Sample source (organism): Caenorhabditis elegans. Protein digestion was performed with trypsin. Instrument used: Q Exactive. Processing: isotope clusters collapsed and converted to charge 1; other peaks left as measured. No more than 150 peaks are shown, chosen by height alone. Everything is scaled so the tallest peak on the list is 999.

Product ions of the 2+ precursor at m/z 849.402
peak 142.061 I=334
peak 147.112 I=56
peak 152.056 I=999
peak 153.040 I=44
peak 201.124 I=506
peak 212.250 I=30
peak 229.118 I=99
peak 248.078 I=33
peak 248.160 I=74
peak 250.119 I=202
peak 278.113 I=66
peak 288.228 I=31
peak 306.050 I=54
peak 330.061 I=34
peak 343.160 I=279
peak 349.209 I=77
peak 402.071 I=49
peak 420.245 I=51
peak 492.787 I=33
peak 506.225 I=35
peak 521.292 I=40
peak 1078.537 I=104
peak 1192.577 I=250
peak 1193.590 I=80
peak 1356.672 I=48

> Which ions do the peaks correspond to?
m/z 147.112: y1 +K
m/z 248.160: y2 +T
m/z 349.209: y3 +T
m/z 420.245: y4 +A
m/z 521.292: y5 +T
m/z 1078.537: y10
m/z 1192.577: y11 +N
m/z 229.118: b2 +DI
m/z 343.160: b3 +N
m/z 506.225: b4 +Y
m/z 201.124: a2
m/z 250.119: internal NY-CO
m/z 278.113: internal NY
m/z 1193.590: y11 13C

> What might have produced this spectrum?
{"DINYNSNQDLTATTK": "99%"}

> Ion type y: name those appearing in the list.
y1, y2, y3, y4, y5, y10 and y11.

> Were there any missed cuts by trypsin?
No missed sites.

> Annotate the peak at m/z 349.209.
Identity of m/z 349.209: y3 - the last 3 residues (TTK), charge 1+.

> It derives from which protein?
Titin-like (CELE_ZK616.61, D0G912), residues 39 to 53.